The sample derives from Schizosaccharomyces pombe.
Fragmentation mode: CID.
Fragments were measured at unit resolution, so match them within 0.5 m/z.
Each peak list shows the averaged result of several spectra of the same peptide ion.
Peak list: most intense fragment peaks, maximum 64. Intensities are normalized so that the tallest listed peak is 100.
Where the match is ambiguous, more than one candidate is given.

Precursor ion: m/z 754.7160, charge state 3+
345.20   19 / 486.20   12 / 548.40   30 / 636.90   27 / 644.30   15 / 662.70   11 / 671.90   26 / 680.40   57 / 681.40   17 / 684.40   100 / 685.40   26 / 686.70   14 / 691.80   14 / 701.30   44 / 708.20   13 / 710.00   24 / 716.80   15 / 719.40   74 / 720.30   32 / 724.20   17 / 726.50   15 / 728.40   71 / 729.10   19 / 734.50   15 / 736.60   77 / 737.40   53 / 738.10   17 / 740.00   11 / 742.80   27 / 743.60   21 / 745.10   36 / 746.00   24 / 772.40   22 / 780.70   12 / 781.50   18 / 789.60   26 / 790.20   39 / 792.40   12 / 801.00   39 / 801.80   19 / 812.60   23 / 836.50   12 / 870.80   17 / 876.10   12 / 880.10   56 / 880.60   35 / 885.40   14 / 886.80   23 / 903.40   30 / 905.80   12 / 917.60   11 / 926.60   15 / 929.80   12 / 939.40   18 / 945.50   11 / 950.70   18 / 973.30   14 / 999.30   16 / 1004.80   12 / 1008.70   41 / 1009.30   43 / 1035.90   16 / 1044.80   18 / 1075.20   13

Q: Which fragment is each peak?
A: {"345.20": "y3 +VAR", "684.40": "y6 +PLE", "812.60": "y7 +Q", "926.60": "y8 +N", "636.90": "y10^2 +C[+57.0215]W", "680.40": "y11^2 +S", "736.60": "y12^2 +L", "801.00": "y14^2 +GA", "836.50": "y15^2 +A", "880.10": "y16^2 +S", "929.80": "y17^2 +V", "973.30": "y18^2 +S", "1008.70": "y19^2 +A", "719.40": "b8", "903.40": "b10 +AL", "1009.30": "b19^2", "1044.80": "b20^2 +A", "486.20": "b5-H2O", "644.30": "b7-H2O", "701.30": "b8-H2O", "772.40": "y13^2 or b9-H2O", "790.20": "b15^2 or b9", "685.40": "y6+i", "720.30": "b8+i"}

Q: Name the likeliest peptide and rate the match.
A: FVASVSAGALSC[+57.0215]WNQPLEVAR
Match probability: 0.99

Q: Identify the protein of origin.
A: Uncharacterized mitochondrial carrier C83.13 (SPBC83.13, P78763), residues 209 to 229.

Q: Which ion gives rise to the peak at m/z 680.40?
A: The identity of the m/z 680.40 peak is y11^2: the last 11 residues (SCWNQPLEVAR), charge 2+.

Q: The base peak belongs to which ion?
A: m/z 684.40 corresponds to y6, i.e. the last 6 residues (PLEVAR), charge 1+.

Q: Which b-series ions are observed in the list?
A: b8, b10, b19 and b20.